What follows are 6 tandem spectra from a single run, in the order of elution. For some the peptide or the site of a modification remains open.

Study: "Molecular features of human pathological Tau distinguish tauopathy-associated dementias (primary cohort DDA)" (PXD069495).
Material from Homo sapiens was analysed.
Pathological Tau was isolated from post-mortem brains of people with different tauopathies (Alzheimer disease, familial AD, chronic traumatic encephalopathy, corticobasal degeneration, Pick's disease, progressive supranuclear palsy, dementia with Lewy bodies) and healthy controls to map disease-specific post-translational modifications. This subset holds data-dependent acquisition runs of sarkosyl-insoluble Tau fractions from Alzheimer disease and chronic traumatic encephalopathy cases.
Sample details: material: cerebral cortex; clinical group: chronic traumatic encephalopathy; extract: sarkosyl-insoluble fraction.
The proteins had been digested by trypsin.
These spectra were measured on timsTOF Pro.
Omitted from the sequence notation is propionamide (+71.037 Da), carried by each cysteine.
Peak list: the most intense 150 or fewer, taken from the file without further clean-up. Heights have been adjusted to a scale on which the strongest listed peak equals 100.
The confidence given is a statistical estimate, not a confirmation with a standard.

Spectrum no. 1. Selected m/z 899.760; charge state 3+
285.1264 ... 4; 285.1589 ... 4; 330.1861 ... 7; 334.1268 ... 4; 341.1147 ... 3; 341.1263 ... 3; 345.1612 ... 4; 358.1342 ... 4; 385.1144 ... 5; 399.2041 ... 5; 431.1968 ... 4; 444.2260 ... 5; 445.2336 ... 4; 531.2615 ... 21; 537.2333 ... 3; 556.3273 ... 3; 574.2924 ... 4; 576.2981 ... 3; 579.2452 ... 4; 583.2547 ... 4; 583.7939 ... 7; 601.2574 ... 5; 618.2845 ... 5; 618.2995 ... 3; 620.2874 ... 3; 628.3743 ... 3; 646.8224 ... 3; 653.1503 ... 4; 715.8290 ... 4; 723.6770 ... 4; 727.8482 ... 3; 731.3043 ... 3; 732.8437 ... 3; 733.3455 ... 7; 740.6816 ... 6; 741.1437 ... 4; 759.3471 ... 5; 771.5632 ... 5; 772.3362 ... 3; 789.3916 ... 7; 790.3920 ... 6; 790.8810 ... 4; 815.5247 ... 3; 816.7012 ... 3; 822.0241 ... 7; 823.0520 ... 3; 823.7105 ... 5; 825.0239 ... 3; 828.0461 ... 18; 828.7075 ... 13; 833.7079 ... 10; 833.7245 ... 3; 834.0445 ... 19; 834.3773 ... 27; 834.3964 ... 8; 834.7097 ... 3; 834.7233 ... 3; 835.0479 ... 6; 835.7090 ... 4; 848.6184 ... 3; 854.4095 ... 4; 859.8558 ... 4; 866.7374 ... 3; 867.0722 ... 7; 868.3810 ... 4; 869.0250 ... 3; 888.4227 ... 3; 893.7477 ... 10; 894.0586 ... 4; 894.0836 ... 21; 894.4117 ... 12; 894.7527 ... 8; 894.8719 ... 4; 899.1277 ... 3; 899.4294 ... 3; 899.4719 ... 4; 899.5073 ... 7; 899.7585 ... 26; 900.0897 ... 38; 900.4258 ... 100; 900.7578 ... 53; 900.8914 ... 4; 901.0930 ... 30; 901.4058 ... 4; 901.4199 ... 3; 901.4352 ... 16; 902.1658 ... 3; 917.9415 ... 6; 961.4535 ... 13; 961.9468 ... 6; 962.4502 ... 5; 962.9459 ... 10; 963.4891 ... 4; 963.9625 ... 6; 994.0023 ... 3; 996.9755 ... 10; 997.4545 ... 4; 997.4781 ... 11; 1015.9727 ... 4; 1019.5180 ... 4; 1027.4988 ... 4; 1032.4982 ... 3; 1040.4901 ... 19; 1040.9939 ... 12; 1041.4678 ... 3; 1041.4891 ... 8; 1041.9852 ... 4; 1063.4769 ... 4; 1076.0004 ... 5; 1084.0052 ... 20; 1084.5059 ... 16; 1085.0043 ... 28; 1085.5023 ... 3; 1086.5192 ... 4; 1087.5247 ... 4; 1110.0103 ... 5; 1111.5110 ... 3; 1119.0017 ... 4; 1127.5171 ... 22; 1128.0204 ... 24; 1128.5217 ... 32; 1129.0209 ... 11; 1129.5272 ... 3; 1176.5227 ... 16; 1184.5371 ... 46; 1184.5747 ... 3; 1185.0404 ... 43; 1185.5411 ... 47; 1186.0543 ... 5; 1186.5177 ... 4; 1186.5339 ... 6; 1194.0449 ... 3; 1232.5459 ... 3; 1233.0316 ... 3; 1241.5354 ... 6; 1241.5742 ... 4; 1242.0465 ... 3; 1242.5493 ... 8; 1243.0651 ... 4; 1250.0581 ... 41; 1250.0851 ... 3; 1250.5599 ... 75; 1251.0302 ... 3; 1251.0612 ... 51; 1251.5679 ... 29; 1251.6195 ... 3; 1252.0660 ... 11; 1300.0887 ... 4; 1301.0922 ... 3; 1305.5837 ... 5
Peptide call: VVMNSSSASQEIGDHQYTIICSEK [99%]
Chemical formula: C112H181N31O42S2
Theoretical neutral mass: 2696.2422 Da
Bond coverage: 14 of 23
What each peak is: {"537.2333": "y4", "1027.4988": "y8", "646.8224": "y10 2+", "732.8437": "y12 2+", "789.3916": "y13 2+", "917.9415": "y15 2+", "961.4535": "y16 2+", "996.9755": "y17 2+", "1040.4901": "y18 2+", "1084.0052": "y19 2+", "1127.5171": "y20 2+", "1184.5371": "y21 2+", "1250.0581": "y22 2+", "833.7079": "y22 3+", "866.7374": "y23 3+", "330.1861": "b3", "444.2260": "b4", "531.2615": "b5", "618.2845": "b6", "1119.0017": "y20-NH3 2+", "1241.5354": "y22-NH3 2+", "601.2574": "b6-NH3", "759.3471": "b8-NH3", "1015.9727": "b19-NH3 2+", "893.7477": "precursor-H2O 3+", "894.0836": "precursor-NH3 3+", "899.7585": "precursor 3+", "345.1612": "int. VMN", "834.0445": "y22 3+ isotope", "834.3773": "y22 3+ 2nd isotope", "834.7097": "y22 3+ 3rd isotope", "867.0722": "y23 3+ isotope", "894.4117": "precursor-NH3 3+ isotope", "894.7527": "precursor-NH3 3+ 2nd isotope", "900.0897": "precursor 3+ isotope", "900.4258": "precursor 3+ 2nd isotope", "900.7578": "precursor 3+ 3rd isotope", "961.9468": "y16 2+ isotope", "962.4502": "y16 2+ 2nd isotope", "962.9459": "y16 2+ 3rd isotope", "997.4781": "y17 2+ isotope", "1040.9939": "y18 2+ isotope", "1041.4891": "y18 2+ 2nd isotope", "1041.9852": "y18 2+ 3rd isotope", "1084.5059": "y19 2+ isotope", "1085.0043": "y19 2+ 2nd isotope", "1085.5023": "y19 2+ 3rd isotope", "1128.0204": "y20 2+ isotope", "1128.5217": "y20 2+ 2nd isotope", "1129.0209": "y20 2+ 3rd isotope", "1185.0404": "y21 2+ isotope", "1185.5411": "y21 2+ 2nd isotope", "1242.0465": "y22-NH3 2+ isotope", "1242.5493": "y22-NH3 2+ 2nd isotope", "1250.5599": "y22 2+ isotope", "1251.0612": "y22 2+ 2nd isotope", "1251.5679": "y22 2+ 3rd isotope"}

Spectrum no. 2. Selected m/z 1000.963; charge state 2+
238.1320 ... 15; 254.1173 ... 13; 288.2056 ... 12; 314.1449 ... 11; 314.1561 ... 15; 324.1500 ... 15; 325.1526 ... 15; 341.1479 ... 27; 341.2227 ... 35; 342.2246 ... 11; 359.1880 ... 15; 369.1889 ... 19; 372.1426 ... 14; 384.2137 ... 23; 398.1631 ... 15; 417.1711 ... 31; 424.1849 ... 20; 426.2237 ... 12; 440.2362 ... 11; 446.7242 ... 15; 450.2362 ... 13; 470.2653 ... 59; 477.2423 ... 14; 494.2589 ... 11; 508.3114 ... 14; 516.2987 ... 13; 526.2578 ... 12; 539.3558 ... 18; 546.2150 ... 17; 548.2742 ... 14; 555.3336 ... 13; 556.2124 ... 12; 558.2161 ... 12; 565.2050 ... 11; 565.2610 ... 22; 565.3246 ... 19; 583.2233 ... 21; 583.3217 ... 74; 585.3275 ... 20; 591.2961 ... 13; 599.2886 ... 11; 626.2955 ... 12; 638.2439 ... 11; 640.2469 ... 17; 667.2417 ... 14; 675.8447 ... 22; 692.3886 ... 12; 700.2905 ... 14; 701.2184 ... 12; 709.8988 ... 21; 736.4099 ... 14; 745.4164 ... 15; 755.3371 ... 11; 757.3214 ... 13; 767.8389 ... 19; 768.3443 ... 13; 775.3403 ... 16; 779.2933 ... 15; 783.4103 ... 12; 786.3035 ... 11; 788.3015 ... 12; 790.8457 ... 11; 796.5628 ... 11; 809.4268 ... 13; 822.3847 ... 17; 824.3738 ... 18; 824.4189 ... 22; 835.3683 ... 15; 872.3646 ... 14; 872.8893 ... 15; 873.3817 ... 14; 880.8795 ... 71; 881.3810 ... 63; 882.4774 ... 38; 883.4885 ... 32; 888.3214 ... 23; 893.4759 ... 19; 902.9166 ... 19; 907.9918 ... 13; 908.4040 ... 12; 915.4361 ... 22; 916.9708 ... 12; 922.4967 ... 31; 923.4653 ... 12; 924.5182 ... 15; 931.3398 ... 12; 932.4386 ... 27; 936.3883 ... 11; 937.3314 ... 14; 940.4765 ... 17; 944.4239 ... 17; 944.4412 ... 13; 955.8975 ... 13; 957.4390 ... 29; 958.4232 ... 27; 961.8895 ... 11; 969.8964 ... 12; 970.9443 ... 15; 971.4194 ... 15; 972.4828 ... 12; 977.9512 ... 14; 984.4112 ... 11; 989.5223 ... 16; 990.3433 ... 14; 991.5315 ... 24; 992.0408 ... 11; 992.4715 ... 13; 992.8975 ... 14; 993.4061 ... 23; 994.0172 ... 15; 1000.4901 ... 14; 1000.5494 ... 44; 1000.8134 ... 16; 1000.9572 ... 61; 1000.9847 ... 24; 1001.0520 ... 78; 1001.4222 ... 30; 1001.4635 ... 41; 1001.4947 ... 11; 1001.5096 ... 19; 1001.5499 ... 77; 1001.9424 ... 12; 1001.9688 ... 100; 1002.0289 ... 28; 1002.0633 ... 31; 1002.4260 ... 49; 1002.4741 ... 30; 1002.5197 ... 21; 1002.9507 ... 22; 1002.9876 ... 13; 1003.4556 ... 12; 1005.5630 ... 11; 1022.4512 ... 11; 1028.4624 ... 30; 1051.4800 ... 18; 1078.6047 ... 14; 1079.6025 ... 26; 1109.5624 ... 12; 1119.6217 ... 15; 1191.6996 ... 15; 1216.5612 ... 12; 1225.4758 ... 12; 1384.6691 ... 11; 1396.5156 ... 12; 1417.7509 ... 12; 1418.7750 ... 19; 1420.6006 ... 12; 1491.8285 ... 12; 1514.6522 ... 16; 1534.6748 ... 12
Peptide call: NLIEPEQCTFCFTASR [60%]; or anything else [40%]
What each peak is: {"755.3371": "y6", "341.2227": "b3", "470.2653": "b4", "824.4189": "b7", "1420.6006": "b11", "1514.6522": "y12-NH3", "757.3214": "y12-H2O 2+", "1000.9572": "precursor 2+", "342.2246": "b3 isotope"}
Probable co-eluting peptide: GIVNGAAPELPVPTGGPAVGAR/2 at m/z 1000.55, with b7 583.3217, y10 882.4774, b10 922.4967, y12 1078.6047

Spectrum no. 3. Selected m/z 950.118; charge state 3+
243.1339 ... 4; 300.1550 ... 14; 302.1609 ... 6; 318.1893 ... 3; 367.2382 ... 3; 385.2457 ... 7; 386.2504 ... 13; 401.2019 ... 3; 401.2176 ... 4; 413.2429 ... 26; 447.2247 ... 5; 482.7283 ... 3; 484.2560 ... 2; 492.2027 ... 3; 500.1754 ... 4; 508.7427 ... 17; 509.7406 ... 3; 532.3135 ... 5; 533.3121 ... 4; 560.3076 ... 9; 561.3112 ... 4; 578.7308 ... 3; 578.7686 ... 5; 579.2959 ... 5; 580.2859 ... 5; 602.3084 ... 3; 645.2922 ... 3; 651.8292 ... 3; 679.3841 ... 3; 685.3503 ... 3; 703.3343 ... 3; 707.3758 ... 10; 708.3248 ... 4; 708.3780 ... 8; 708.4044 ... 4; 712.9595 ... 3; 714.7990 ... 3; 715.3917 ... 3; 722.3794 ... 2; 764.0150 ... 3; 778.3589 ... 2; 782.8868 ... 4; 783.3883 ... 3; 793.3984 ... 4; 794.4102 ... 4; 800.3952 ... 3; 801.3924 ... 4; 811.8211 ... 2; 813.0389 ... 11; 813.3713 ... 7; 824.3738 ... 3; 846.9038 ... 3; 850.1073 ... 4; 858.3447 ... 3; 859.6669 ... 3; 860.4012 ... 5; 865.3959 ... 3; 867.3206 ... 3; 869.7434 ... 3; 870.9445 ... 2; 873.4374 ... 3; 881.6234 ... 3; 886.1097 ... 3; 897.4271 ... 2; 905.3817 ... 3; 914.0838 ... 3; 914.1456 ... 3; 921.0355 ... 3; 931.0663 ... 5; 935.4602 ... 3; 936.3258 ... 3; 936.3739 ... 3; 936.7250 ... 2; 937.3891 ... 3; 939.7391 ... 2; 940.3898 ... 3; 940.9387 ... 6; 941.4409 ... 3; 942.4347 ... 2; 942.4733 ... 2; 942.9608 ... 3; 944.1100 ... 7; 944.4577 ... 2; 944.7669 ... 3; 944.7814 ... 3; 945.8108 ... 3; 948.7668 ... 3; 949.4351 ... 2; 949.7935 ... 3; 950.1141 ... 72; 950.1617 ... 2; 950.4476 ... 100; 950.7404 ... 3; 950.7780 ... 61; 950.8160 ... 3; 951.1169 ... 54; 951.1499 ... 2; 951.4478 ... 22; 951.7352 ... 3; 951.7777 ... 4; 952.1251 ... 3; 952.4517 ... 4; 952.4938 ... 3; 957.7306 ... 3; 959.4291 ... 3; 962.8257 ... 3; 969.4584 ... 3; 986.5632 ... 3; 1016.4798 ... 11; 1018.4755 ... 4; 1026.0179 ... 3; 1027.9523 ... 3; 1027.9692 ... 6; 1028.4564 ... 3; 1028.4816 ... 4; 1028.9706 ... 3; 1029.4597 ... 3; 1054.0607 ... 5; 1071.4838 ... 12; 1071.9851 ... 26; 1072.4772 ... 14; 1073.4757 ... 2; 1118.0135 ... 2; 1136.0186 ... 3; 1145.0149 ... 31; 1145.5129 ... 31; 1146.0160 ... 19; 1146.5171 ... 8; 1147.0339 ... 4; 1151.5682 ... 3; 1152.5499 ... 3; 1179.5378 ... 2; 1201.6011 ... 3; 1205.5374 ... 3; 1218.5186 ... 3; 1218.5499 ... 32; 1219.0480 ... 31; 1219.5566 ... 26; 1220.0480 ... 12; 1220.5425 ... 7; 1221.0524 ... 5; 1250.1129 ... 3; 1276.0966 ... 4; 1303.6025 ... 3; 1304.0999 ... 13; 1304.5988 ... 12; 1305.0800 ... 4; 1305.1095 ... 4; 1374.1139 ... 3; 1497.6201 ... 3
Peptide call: LEGIFFSCSTEFNTGKPPQDSPYGR [99%]
Chemical formula: C127H186N32O41S
Theoretical neutral mass: 2847.3174 Da
Bond coverage: 12 of 24
What each peak is: {"1016.4798": "y9", "508.7427": "y9 2+", "1201.6011": "y11", "651.8292": "y12 2+", "846.9038": "y15 2+", "897.4271": "y16 2+", "940.9387": "y17 2+", "1027.9692": "y18 2+", "1071.4838": "y19 2+", "1145.0149": "y20 2+", "1218.5499": "y21 2+", "1303.6025": "y23 2+", "243.1339": "b2", "300.1550": "b3", "413.2429": "b4", "560.3076": "b5", "707.3758": "b6", "1136.0186": "y20-H2O 2+", "385.2457": "a4", "532.3135": "a5", "679.3841": "a6", "944.1100": "precursor-H2O 3+", "950.1141": "precursor 3+", "401.2176": "int. NTGK", "447.2247": "int. EGIF", "561.3112": "b5 isotope", "708.3780": "b6 isotope", "941.4409": "y17 2+ isotope", "950.4476": "precursor 3+ isotope", "950.7780": "precursor 3+ 2nd isotope", "951.1169": "precursor 3+ 3rd isotope", "1071.9851": "y19 2+ isotope", "1145.5129": "y20 2+ isotope", "1146.0160": "y20 2+ 2nd isotope", "1146.5171": "y20 2+ 3rd isotope", "1219.0480": "y21 2+ isotope", "1219.5566": "y21 2+ 2nd isotope", "1220.0480": "y21 2+ 3rd isotope"}

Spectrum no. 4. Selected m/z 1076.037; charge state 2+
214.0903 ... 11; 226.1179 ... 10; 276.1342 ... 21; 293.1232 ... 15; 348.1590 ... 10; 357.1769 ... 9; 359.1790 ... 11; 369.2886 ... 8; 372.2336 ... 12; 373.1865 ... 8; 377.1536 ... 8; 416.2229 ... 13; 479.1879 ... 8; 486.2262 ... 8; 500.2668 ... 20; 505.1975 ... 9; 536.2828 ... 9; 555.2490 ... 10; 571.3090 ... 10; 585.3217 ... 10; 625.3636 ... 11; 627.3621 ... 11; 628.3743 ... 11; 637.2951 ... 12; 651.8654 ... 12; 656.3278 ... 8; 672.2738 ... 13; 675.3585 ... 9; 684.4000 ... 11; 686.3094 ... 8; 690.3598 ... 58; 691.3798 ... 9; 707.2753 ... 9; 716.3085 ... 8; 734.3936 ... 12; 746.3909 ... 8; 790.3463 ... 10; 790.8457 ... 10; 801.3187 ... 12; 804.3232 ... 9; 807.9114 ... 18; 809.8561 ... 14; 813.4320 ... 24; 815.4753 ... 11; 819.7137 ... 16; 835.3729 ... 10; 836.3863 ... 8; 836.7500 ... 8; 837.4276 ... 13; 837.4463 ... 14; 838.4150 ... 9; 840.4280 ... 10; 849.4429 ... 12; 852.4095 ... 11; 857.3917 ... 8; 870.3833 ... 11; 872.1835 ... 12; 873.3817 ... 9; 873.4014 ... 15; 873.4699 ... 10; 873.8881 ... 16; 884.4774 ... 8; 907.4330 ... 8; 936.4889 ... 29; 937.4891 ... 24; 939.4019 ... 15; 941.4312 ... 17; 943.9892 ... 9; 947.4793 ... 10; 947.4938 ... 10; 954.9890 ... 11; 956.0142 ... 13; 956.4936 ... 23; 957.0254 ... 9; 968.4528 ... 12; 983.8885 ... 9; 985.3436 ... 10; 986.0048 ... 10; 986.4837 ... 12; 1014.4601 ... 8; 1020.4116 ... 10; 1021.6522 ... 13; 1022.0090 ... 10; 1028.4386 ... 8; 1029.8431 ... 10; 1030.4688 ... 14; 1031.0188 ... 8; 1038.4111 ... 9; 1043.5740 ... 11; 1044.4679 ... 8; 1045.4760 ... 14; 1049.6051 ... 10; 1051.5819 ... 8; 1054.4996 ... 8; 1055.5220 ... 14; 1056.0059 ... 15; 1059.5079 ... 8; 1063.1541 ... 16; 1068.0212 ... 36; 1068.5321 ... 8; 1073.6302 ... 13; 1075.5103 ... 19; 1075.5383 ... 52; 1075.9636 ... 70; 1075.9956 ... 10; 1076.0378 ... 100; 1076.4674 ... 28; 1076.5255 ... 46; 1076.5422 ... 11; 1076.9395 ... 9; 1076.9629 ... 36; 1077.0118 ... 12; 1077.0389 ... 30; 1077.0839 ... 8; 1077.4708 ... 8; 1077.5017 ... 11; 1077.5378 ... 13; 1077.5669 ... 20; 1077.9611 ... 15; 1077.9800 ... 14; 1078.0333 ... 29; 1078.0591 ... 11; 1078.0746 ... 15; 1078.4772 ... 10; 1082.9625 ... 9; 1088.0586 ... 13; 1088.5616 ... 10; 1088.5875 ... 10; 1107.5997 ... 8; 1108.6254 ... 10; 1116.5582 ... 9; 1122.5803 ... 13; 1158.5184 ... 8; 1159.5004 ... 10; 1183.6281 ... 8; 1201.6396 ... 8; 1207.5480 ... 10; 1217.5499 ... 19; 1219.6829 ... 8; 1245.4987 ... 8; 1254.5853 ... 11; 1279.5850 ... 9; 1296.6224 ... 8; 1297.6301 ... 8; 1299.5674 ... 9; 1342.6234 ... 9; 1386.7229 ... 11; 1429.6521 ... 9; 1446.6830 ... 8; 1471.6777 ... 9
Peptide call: ENLM[Oxidation]NAENLGIVFGPTLM[Oxidation]R [90%]
Chemical formula: C92H151N25O30S2
Theoretical neutral mass: 2150.0500 Da
Bond coverage: 7 of 18
What each peak is: {"536.2828": "y4", "690.3598": "y6", "837.4276": "y7", "936.4889": "y8", "1219.6829": "y11", "357.1769": "b3", "1045.4760": "b9", "1088.5875": "y10-H2O", "672.2738": "b6-NH3", "801.3187": "b7-NH3", "1028.4386": "b9-NH3", "1296.6224": "b12-H2O", "1297.6301": "b12-NH3", "1076.0378": "precursor 2+", "937.4891": "y8 isotope", "1076.5422": "precursor 2+ isotope"}

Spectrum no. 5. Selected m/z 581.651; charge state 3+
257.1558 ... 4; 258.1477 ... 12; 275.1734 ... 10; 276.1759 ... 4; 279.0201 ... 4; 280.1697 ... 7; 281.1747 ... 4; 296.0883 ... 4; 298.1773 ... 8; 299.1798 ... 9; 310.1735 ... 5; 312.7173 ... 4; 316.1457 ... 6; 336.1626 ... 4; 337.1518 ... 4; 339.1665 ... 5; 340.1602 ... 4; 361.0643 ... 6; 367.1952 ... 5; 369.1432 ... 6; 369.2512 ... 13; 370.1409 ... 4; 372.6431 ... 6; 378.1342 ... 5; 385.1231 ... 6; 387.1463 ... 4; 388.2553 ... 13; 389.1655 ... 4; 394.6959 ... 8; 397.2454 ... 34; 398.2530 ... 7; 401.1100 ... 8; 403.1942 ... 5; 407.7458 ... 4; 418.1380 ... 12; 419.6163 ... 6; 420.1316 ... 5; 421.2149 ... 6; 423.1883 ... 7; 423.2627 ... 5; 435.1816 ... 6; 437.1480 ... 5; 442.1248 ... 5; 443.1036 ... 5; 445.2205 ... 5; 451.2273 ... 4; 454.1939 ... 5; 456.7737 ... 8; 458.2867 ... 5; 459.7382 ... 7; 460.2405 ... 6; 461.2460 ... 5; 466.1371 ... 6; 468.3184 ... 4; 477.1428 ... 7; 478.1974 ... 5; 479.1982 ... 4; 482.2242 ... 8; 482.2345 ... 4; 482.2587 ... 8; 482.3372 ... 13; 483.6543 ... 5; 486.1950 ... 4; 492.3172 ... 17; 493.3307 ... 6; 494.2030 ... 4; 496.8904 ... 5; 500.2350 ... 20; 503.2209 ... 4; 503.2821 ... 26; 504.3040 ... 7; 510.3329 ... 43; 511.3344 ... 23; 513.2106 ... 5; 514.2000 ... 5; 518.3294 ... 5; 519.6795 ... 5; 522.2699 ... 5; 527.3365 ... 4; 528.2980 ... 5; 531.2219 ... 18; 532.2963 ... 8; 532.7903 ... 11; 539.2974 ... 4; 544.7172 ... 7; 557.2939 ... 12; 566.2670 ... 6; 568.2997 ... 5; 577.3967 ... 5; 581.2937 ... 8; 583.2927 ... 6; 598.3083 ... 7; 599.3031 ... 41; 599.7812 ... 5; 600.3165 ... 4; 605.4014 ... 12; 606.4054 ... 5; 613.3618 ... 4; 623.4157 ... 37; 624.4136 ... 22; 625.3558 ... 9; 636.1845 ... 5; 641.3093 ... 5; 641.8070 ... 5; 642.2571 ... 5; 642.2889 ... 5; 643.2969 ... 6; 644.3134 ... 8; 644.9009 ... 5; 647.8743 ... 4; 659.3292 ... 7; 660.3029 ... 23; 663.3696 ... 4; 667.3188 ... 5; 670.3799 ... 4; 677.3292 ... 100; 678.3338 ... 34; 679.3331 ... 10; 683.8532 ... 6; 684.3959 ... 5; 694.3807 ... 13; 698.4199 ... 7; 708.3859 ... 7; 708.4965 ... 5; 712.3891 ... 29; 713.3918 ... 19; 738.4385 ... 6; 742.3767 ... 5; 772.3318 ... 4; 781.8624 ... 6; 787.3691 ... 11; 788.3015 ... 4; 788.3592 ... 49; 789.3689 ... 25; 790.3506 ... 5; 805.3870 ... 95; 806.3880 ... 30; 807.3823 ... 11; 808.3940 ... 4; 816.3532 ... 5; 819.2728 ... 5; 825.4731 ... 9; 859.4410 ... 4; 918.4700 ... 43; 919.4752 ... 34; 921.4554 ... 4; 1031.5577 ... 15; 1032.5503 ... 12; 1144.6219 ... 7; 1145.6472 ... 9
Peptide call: SDPSIVLLLQCDIQK [99%]
Chemical formula: C76H131N19O25S
Theoretical neutral mass: 1741.9284 Da
Bond coverage: 10 of 14
What each peak is: {"275.1734": "y2", "388.2553": "y3", "503.2821": "y4", "677.3292": "y5", "339.1665": "y5 2+", "805.3870": "y6", "403.1942": "y6 2+", "918.4700": "y7", "459.7382": "y7 2+", "1031.5577": "y8", "387.1463": "b4", "500.2350": "b5", "599.3031": "b6", "712.3891": "b7", "825.4731": "b8", "258.1477": "y2-NH3", "660.3029": "y5-NH3", "787.3691": "y6-H2O", "788.3592": "y6-NH3", "451.2273": "y7-NH3 2+", "670.3799": "y11-NH3 2+", "369.1432": "b4-H2O", "482.2242": "b5-H2O", "694.3807": "b7-H2O", "684.3959": "a7", "298.1773": "int. PSI", "397.2454": "int. PSIV", "418.1380": "int. QCD", "468.3184": "int. LLLQ", "531.2219": "int. LQCD", "623.4157": "int. PSIVLL", "276.1759": "y2 isotope", "460.2405": "y7 2+ isotope", "624.4136": "int. PSIVLL isotope", "678.3338": "y5 isotope", "679.3331": "y5 2nd isotope", "713.3918": "b7 isotope", "789.3689": "y6-NH3 isotope", "806.3880": "y6 isotope", "919.4752": "y7 isotope"}

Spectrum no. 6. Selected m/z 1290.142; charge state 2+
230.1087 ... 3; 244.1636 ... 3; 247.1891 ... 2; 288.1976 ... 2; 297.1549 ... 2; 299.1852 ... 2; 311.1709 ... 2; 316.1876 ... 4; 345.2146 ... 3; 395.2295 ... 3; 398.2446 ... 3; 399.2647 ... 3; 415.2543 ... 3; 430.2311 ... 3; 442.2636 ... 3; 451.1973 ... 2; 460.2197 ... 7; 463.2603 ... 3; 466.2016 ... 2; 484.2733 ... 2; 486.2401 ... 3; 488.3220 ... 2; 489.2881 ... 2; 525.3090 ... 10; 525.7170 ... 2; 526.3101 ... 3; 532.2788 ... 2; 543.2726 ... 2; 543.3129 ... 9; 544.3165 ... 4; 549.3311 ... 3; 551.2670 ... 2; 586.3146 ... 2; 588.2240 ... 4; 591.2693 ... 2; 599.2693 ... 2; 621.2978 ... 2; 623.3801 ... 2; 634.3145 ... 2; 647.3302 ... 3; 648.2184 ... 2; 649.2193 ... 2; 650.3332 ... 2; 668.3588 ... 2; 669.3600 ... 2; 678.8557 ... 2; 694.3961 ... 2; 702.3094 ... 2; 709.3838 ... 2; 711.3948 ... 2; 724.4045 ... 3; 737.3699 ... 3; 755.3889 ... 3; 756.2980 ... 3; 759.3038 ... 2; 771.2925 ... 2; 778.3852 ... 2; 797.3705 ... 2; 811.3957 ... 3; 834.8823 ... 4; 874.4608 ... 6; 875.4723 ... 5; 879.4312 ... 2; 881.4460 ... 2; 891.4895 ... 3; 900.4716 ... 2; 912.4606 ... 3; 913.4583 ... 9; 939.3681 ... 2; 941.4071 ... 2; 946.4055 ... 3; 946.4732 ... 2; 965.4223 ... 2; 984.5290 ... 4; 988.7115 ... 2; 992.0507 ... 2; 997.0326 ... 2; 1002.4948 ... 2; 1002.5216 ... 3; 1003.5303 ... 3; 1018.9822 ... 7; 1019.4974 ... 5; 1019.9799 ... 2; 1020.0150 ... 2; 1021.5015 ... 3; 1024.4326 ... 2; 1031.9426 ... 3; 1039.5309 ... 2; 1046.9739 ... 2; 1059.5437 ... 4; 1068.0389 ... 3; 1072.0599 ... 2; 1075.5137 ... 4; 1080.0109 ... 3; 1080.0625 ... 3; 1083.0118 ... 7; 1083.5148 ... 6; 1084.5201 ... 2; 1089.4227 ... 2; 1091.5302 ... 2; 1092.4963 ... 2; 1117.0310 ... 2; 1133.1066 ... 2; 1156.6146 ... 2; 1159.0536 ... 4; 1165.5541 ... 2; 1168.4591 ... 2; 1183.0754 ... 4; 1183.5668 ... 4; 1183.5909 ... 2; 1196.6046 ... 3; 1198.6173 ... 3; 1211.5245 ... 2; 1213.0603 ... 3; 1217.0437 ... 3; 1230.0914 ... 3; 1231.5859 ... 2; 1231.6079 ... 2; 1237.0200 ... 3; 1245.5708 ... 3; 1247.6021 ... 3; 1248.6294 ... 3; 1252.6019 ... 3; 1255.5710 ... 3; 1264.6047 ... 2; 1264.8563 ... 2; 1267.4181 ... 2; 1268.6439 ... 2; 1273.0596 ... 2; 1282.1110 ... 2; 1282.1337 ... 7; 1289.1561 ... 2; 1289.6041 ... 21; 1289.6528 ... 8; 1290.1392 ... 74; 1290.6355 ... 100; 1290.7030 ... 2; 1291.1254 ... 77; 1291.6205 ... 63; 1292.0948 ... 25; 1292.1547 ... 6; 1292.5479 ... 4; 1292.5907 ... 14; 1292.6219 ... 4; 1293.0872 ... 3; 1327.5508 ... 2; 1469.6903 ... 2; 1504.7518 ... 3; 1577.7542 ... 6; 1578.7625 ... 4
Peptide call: TLTVQPAYQPEYLYTGGFDFLR [90%]
Chemical formula: C122H175N27O35
Theoretical neutral mass: 2578.2744 Da
Bond coverage: 11 of 21
What each peak is: {"288.1976": "y2", "811.3957": "y7", "912.4606": "y8", "1075.5137": "y9", "1577.7542": "y13", "1018.9822": "y17 2+", "1083.0118": "y18 2+", "1183.0754": "y20 2+", "316.1876": "b3", "415.2543": "b4", "543.3129": "b5", "711.3948": "b7", "874.4608": "b8", "1002.5216": "b9", "1504.7518": "b13", "532.2788": "y4-H2O", "737.3699": "y6-NH3", "525.3090": "b5-H2O", "984.5290": "b9-H2O", "1290.1392": "precursor 2+", "297.1549": "int. QPA", "442.2636": "int. LTVQ", "460.2197": "int. QPAY", "526.3101": "b5-H2O isotope", "544.3165": "b5 isotope", "1003.5303": "b9 isotope", "1083.5148": "y18 2+ isotope", "1183.5668": "y20 2+ isotope", "1290.6355": "precursor 2+ isotope", "1578.7625": "y13 isotope"}